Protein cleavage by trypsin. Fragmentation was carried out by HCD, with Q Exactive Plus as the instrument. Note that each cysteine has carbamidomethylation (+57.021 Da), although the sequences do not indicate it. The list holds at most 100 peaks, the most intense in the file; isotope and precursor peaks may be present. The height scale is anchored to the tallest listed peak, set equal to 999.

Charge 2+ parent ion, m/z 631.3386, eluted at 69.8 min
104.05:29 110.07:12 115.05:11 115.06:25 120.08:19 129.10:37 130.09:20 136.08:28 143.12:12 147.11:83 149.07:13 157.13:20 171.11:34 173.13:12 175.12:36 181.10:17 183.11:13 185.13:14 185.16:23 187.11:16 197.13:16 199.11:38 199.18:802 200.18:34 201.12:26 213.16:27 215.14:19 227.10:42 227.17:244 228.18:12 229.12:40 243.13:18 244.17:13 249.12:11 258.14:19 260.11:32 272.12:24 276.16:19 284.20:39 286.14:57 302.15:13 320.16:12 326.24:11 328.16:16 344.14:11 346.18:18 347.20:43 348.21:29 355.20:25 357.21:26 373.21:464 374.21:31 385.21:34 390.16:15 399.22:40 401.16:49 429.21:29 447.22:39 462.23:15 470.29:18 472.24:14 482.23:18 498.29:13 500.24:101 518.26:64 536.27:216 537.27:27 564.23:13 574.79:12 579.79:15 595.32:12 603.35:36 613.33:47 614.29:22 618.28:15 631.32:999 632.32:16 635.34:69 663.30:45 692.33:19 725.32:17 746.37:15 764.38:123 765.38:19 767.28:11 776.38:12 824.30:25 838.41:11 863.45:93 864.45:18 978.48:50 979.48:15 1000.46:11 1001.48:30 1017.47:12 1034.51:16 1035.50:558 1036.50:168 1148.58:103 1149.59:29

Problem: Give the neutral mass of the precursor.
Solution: Using (m/z − 1.00728) × 2, the mass is 1260.663 Da.

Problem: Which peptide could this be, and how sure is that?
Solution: LLGDVQ(+0.98)VYPEK, high

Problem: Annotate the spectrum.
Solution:
y1-H2O: 129.10
y1-NH3: 130.09
immonium Y: 136.08
internal-LG-CO: 143.12
y1: 147.11
internal-LG: 171.11
internal-PE-CO: 199.11
a2: 199.18
a2 iso1: 200.18
internal-VQ(+0.98)-CO: 201.12
internal-PE: 227.10
b2: 227.17
b2 iso1: 228.18
internal-VQ(+0.98): 229.12
y2-H2O: 258.14
internal-GDV: 272.12
y2: 276.16
b3: 284.20
internal-LGD: 286.14
internal-DVQ(+0.98): 344.14
y3-H2O: 355.20
y3: 373.21
y3 iso1: 374.21
internal-LGDV: 385.21
internal-YPE: 390.16
b4: 399.22
internal-GDVQ(+0.98): 401.16
a5: 470.29
b5: 498.29
y4-H2O: 518.26
y4: 536.27
y4 iso1: 537.27
y10++: 574.79
y5: 635.34
y6-H2O: 746.37
y6: 764.38
y6 iso1: 765.38
y7: 863.45
y7 iso1: 864.45
y8: 978.48
y8 iso1: 979.48
y9: 1035.50
y9 iso1: 1036.50
y10: 1148.58
y10 iso1: 1149.59

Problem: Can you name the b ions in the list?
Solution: b2, b3, b4 and b5.